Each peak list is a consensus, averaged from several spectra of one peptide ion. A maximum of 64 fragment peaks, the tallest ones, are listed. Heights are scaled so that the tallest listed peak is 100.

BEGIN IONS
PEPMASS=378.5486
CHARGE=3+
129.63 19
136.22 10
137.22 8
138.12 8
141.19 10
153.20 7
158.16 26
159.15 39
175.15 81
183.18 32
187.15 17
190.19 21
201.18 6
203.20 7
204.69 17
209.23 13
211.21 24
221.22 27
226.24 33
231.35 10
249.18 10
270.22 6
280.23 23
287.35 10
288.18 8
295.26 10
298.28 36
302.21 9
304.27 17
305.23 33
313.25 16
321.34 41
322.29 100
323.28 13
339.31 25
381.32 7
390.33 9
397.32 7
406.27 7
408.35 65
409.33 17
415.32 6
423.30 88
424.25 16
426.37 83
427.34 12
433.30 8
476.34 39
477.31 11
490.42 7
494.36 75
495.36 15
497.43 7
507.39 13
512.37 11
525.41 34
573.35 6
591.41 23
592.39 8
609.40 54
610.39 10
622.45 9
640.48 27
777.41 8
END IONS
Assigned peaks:
mz,ion
175.15,y1 +R
322.29,y2 +F
423.30,y3 +T
494.36,y4 +A
609.40,y5 +D
305.23,y5^2
226.24,b2 +KP
339.31,b3 +L
426.37,b4 +S
525.41,b5 +V
640.48,b6 +D
158.16,y1-NH3
304.27,y2-H2O
406.27,y3-NH3
591.41,y5-H2O
209.23,b2-NH3
408.35,b4-H2O
507.39,b5-H2O
622.45,b6-H2O
424.25,y3 iso1
427.34,b4 iso1
495.36,y4 iso1
592.39,y5-H2O iso1
610.39,y5 iso1
Candidate: KPLSVDATFR, very high
Formula: C51H84N14O15 | Bond coverage: 8 of 9

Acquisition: Taxon: Zea mays. How were the ions fragmented? By HCD. Low-resolution MS/MS; allow 0.5 m/z on fragment masses.